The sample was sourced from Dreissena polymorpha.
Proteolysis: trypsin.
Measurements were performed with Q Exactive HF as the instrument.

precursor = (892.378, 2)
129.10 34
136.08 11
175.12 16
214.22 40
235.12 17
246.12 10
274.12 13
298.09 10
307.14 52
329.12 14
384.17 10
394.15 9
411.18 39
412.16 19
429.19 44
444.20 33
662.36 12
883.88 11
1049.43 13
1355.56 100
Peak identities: 129.10 y1-18, 136.08 Y immonium, 235.12 internal HP, 274.12 b2-18, 307.14 y2, 411.18 b3-18, 412.16 b3-17, 429.19 b3, 444.20 y3, 883.88 precursor-17(2+), 1355.56 y10
Leading candidate: QYHPAC(cam)FLC(cam)YHC(cam)K
Probability correct: 90%
Modifications: carbamidomethylation on C6, carbamidomethylation on C9 and carbamidomethylation on C12; Elemental formula: C79H110N22O20S3; Cleavages seen: 3 of 12; Protein's organism: Dreissena polymorpha; Order not fixed by the main ion series: Q1-H3, P4-Y10, C12-K13